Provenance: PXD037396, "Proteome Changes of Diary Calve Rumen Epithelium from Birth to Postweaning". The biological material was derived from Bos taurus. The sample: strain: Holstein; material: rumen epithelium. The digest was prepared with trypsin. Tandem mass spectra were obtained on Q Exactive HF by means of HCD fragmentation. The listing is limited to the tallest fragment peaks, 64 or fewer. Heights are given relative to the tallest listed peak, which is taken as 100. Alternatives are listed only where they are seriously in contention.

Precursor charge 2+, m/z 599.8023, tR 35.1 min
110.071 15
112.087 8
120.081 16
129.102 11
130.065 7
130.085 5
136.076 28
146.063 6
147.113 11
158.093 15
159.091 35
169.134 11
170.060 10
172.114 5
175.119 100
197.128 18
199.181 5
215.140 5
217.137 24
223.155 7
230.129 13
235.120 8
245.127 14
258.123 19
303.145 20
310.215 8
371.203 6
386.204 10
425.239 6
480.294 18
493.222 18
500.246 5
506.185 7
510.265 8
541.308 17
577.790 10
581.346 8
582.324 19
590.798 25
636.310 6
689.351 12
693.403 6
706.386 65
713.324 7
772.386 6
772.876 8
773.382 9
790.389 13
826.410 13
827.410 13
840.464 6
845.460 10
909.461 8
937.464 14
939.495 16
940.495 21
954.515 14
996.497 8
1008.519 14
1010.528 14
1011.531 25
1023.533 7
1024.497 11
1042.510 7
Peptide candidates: {"[Acetyl]-MYRPVTFSR": 0.99}
Modifications: acetylation on the N-terminus | Mass error: -5.3 ppm | Matched intensity: 47% | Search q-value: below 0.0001 | From protein: Transmembrane protease serine (TMPRSS11BNL, A0A3Q1MRJ0) | Protein positions: 1-9 | Precursor neutral mass: 1197.590 Da
Ion assignments: 175.119 [y1]; 706.386 [y6]; 136.076 [immonium Y]; 590.798 [precursor-18^2+]; 197.128 [PV internal]; 493.222 [b3]; 120.081 [immonium F]; 158.093 [y1-17]; 245.127 [y2-17]; 937.464 [b7]; 1008.519 [y8-17]; 790.389 [b6]; 689.351 [b5]; 1024.497 [b8]; 169.134 [PV-28 internal]; 845.460 [y7-17]; 996.497 [a8]; 510.265 [y4]; 909.461 [a7]; 112.087 [immonium R-17]; 772.386 [b6-18]; 146.063 [a1]